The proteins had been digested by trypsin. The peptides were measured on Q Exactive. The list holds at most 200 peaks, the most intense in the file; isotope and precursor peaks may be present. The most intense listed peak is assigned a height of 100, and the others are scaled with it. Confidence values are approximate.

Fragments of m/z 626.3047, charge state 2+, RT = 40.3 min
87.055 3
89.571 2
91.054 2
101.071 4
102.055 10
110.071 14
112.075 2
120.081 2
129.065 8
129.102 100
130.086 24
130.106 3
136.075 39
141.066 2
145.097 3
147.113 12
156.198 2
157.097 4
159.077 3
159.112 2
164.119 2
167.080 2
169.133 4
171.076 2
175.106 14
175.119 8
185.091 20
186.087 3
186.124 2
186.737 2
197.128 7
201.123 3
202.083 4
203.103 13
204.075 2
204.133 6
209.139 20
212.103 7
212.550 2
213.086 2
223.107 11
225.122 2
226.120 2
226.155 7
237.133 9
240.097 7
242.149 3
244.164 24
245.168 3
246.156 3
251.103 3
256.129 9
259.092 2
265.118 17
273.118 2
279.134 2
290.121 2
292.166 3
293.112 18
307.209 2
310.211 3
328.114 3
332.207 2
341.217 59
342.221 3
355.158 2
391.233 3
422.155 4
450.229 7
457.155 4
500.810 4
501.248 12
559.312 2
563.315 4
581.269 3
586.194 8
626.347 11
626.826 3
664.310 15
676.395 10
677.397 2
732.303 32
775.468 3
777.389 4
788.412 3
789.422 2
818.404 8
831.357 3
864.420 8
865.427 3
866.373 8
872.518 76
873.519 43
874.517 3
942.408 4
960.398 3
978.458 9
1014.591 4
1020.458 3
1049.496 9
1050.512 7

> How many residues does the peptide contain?
It contains 11 residues.

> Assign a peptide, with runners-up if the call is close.
TTANSIYC(cam)PPK
Probability: 99%

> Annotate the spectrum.
147.113 (y1), 244.164 (y2), 341.217 (y3), 501.248 (y4), 664.310 (y5), 777.389 (y6), 864.420 (y7), 978.458 (y8), 1049.496 (y9), 203.103 (b2), 129.102 (y1-H2O), 130.086 (y1-NH3), 226.155 (y2-H2O), 185.091 (b2-H2O), 256.129 (b3-H2O), 175.106 (a2), 273.118 (internal-ANS), 87.055 (imm. N), 136.075 (imm. Y), 130.106 (y1-H2O 13C), 245.168 (y2 13C), 342.221 (y3 13C), 865.427 (y7 13C)

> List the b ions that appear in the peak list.
b2.